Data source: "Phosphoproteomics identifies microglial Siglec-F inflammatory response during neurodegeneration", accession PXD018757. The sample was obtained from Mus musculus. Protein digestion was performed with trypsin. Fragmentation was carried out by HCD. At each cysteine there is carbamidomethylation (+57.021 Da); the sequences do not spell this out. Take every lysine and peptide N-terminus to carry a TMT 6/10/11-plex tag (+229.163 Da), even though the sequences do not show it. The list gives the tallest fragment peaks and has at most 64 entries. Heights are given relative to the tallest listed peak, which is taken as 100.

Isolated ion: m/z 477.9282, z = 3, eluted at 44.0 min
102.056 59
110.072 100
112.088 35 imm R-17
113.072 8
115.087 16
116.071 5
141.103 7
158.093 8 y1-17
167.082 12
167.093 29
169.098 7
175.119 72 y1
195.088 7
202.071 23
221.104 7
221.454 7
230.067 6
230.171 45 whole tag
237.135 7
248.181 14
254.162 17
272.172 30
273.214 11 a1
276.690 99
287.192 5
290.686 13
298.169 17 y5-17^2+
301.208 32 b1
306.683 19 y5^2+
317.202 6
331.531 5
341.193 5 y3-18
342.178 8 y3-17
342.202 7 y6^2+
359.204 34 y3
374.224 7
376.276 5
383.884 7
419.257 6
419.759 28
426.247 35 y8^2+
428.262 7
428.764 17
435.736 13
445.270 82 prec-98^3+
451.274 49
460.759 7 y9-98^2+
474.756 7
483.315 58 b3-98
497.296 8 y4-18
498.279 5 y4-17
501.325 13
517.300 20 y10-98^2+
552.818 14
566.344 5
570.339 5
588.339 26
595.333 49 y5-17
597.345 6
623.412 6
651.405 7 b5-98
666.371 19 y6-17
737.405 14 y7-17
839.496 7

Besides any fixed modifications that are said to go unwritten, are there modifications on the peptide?
Affirmative: phosphorylation on S3.

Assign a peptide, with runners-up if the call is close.
ALS[Phospho]PAAPRPSR
Confidence: 0.99
Lower-ranked matches: none in contention

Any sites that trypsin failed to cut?
Zero missed sites.

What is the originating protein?
GAS2-like protein 1 (Gas2l1, Q8JZP9), residues 480 to 490.